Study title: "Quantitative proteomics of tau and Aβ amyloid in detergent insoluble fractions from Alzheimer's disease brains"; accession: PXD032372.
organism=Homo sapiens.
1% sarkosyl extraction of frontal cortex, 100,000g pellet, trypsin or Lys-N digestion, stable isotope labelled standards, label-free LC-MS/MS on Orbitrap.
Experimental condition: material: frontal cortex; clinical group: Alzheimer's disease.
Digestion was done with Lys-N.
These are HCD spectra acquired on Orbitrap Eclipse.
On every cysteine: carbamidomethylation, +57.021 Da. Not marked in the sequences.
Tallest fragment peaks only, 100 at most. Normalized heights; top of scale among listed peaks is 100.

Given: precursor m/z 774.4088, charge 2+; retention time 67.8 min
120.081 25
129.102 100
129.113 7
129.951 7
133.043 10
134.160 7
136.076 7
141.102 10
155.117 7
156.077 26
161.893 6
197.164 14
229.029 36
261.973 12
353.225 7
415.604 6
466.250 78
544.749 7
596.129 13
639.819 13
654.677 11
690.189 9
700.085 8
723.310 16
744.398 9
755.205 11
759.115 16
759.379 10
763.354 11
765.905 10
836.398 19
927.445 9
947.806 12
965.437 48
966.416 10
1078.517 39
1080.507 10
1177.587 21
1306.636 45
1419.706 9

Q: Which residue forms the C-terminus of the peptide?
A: Glycine (G).

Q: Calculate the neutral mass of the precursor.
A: 1546.803 Da, from (m/z − 1.00728) × 2.

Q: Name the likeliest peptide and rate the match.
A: KIEVIEIMTDRGSG (0.99)

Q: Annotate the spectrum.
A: 129.113 -> imm(R); 353.225 -> b(3)-H2O+; 723.310 -> y(7)+; 765.905 -> parent-NH3++; 836.398 -> y(8)+; 965.437 -> y(9)+; 1078.517 -> y(10)+; 1177.587 -> y(11)+; 1306.636 -> y(12)+; 1419.706 -> y(13)+